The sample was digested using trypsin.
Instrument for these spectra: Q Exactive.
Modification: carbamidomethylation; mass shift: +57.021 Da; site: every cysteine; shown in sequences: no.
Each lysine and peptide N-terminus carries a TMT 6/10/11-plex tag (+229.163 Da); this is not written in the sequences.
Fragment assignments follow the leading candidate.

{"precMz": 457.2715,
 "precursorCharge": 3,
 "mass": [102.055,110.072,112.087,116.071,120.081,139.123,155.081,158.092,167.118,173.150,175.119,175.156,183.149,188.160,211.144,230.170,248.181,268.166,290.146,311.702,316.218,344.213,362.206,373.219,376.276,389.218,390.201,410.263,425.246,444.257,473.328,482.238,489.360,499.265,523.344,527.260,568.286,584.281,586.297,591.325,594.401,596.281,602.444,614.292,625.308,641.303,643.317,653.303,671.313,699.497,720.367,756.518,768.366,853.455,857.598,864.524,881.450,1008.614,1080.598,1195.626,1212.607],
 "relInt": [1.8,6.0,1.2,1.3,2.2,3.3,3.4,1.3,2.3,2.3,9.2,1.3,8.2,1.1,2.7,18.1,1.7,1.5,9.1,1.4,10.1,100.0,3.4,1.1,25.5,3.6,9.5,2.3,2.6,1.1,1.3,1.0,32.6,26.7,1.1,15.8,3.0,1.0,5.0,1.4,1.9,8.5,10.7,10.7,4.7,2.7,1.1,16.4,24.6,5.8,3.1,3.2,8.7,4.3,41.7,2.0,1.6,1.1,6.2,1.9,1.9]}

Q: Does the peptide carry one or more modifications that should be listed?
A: None to report.

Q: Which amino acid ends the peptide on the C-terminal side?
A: K, lysine.

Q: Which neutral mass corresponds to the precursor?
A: By the relation M = (m/z − 1.00728) × 3, M is 1368.793 Da.

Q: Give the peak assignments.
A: y1 +K at 376.28, y2 +L at 489.36, y3 +L at 602.44, y4 +P at 699.50, y5 +G at 756.52, b1 +C at 390.20, b2 +H at 527.26, b3 +S at 614.29, b4 +G at 671.31, b5 +P at 768.37, b6 +L at 881.45, b3-18 at 596.28, b4-18 at 653.30, a1 at 362.21, a2 at 499.27, a3 at 586.30, a4 at 643.32, a6 at 853.46, int GP at 155.08, int PL-28 at 183.15, int PL at 211.14, int GPL at 268.17, H immonium at 110.07, tag ion at 230.17

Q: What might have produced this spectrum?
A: CHSGPLLK, very strong, 99%

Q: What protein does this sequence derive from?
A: Plasmin and fibronectin-binding protein A (pfbA, A0A9P2YY56), residues 68 to 75 (not unique: other genes encoding it, 13).

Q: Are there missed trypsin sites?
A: None present.

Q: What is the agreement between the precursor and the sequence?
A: -1.9 ppm, based on a calculated m/z of 457.2724.

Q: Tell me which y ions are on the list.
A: y1, y2, y3, y4 and y5.